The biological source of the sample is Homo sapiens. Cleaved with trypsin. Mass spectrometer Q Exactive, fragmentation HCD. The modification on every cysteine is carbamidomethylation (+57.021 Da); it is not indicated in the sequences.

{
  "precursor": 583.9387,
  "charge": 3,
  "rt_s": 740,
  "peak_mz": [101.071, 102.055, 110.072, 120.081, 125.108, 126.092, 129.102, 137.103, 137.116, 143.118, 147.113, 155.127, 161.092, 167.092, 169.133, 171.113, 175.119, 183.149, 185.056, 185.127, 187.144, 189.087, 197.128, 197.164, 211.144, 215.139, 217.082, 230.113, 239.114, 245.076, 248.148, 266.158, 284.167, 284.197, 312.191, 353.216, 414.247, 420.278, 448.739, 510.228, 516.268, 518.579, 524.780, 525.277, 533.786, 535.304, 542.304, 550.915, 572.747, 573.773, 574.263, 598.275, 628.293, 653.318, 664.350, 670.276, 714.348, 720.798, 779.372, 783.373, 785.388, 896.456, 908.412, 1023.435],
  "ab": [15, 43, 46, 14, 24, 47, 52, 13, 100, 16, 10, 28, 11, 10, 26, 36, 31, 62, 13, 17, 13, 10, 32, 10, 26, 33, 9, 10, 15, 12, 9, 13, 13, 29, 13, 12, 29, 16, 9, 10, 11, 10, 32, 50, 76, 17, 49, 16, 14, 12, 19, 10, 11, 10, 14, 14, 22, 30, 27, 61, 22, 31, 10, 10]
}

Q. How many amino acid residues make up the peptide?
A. The peptide is 15 residues long.

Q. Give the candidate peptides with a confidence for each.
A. VPLTSNDDEDEDK[+8.0142]EK[+8.0142], probability 0.99

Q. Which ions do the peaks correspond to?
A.
137.116	y(1)-H2O
102.055	imm(E)
197.128	b(2)
720.798	y(12)²⁺
155.127	y(1)
779.372	y(6)
169.133	a(2)
535.304	y(4)
420.278	y(3)
550.915	y(14)³⁺
670.276	y(11)²⁺
664.350	y(5)
266.158	y(2)-H2O
284.167	y(2)
908.412	y(7)
1023.435	y(8)